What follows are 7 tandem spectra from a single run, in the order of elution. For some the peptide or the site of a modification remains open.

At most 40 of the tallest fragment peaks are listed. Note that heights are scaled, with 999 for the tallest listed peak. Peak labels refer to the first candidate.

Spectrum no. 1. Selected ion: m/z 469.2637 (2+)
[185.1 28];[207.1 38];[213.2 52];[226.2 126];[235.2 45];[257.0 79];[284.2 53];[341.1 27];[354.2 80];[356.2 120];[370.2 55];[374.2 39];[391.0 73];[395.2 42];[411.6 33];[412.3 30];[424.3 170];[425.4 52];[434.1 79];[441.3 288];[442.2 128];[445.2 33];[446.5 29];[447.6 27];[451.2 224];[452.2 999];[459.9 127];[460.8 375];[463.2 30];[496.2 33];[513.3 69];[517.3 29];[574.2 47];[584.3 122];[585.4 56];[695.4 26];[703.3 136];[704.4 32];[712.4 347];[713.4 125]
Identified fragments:
442.2 → y4
513.3 → y5 +A
584.3 → y6 +A
712.4 → y7 +Q
226.2 → b2 +PQ
354.2 → b3 +Q
496.2 → b5 +AA
424.3 → y4-H2O
695.4 → y7-NH3
425.4 → y4-H2O M+1
585.4 → y6 M+1
713.4 → y7 M+1
Leading candidate: PQQAAPVAR
Match confidence: 0.98

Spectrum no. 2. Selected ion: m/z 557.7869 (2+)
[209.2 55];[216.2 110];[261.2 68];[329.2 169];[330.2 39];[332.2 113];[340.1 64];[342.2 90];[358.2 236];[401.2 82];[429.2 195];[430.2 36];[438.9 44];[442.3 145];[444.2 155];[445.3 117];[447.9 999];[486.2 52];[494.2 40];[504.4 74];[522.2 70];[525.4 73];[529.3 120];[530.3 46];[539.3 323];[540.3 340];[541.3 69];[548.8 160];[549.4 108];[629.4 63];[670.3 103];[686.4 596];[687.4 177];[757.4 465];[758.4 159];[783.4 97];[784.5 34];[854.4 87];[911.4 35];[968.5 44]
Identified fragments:
261.2 → y3 +GGK
332.2 → y4 +A
445.3 → y5 +I
629.4 → y7 +AI
686.4 → y8 +G
757.4 → y9 +A
447.9 → y10++ +H
358.2 → b3 +M(+31.99)GH
429.2 → b4 +A
486.2 → b5 +G
670.3 → b7 +AI
783.4 → b8 +I
854.4 → b9 +A
911.4 → b10 +G
968.5 → b11 +G
340.1 → b3-H2O
539.3 → b6-H2O
401.2 → a4
529.3 → a6
548.8 → prec-H2O++
430.2 → b4 M+1
687.4 → y8 M+1
758.4 → y9 M+1
784.5 → b8 M+1
Leading candidate: M(+31.99)GHAGAIIAGGK
Match confidence: 0.85

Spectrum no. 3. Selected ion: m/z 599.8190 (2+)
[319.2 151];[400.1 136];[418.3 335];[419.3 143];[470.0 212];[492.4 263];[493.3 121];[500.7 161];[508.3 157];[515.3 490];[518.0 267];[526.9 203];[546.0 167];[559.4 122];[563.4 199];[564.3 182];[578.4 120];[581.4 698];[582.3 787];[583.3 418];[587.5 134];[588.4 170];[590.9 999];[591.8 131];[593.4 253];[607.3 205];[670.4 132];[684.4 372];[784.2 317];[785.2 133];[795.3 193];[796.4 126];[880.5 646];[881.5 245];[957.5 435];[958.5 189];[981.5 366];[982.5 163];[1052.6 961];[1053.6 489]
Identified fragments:
319.2 → y3 +TAQ
418.3 → y4 +V
515.3 → y5 +P
957.5 → y9
684.4 → b6
880.5 → b8 +PV
981.5 → b9 +T
1052.6 → b10 +A
400.1 → y4-H2O
590.9 → prec-H2O++
881.5 → b8 M+1
958.5 → y9 M+1
982.5 → b9 M+1
1053.6 → b10 M+1
Leading candidate: KLPEDTPVTAQ
Match confidence: 0.99

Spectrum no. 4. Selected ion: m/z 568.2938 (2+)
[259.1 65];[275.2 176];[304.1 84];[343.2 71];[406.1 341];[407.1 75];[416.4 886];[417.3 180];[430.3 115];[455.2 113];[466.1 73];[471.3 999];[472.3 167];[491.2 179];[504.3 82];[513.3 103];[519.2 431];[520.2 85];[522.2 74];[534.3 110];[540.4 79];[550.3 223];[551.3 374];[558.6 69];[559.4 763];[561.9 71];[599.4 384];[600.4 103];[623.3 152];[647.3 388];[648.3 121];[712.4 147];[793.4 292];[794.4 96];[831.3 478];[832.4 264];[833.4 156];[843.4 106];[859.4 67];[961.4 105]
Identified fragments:
522.2 → y4
623.3 → y5 +T
793.4 → y7 +GI
343.2 → b4
513.3 → b6 +GI
961.4 → b10
504.3 → y4-H2O or y9++
559.4 → prec-H2O++
794.4 → y7 M+1
Leading candidate: GADVGITM(+31.99)IAR
Match confidence: 0.40

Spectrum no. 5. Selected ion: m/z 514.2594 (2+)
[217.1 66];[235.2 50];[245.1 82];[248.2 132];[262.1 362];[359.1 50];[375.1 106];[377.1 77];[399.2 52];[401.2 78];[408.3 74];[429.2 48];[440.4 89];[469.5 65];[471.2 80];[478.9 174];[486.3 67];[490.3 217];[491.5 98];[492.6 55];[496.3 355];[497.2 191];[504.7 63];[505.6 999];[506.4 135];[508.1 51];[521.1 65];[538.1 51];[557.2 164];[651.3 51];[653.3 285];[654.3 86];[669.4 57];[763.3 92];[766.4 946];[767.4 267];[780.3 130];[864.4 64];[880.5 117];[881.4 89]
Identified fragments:
248.2 → y2 +TK
377.1 → y3 +E
490.3 → y4 +L
653.3 → y5 +M(+31.99)
766.4 → y6 +L
880.5 → y7 +N
262.1 → b2 +FN
375.1 → b3 +L
538.1 → b4 +M(+31.99)
651.3 → b5 +L
780.3 → b6 +E
881.4 → b7 +T
359.1 → y3-H2O
245.1 → b2-NH3
763.3 → b6-NH3
864.4 → b7-NH3
505.6 → prec-H2O++
491.5 → y4 M+1
654.3 → y5 M+1
767.4 → y6 M+1
Leading candidate: FNLM(+31.99)LETK
Match confidence: 0.90

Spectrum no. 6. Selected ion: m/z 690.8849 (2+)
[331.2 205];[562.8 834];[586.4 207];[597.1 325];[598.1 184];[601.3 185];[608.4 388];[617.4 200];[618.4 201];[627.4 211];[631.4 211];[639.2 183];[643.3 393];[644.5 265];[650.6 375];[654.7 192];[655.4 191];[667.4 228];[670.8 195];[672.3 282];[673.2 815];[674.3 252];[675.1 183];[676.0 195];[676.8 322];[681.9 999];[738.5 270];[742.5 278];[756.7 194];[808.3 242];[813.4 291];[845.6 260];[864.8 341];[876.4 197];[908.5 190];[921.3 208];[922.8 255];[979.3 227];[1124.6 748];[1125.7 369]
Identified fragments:
586.4 → y5
643.3 → y6 +G
742.5 → y7 +V
813.4 → y8 +A
1124.6 → y11 +PTL
562.8 → y11++
655.4 → y14++ +GGA
639.2 → b8
738.5 → b9 +V
908.5 → b11 +GI
608.4 → b14++ +AHV
681.9 → prec-H2O++
1125.7 → y11 M+1
Leading candidate: AGGAPTLAVGIAHVF
Match confidence: 0.99

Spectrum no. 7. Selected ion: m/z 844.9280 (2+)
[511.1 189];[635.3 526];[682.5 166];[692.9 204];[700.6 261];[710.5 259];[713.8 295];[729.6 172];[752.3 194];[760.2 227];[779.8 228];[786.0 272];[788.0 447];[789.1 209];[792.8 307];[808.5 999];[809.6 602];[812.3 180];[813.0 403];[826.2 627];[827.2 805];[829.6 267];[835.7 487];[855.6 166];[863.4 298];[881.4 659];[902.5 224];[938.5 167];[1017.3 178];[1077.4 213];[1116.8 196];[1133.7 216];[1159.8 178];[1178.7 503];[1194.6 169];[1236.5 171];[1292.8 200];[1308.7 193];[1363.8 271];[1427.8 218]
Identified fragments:
511.1 → y5
752.3 → y7 +QI
881.4 → y8 +E
1236.5 → y11 +ELI
808.5 → b7
1178.7 → b10 +EQI
1292.8 → b11 +N
1363.8 → b12 +A
863.4 → y8-H2O
835.7 → prec-H2O++
809.6 → b7 M+1
Leading candidate: NQLPELIEQINASGY
Match confidence: 0.80

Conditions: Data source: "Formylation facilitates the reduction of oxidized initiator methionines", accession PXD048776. The sample material stems from Escherichia coli. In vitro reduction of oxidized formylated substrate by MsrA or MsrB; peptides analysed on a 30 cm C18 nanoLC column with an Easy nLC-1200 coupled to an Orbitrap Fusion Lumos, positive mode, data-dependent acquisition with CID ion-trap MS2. The protein sample was treated with trypsin for digestion. MS2 fragmentation method: CID. Low-resolution MS/MS; allow 0.5 m/z on fragment masses.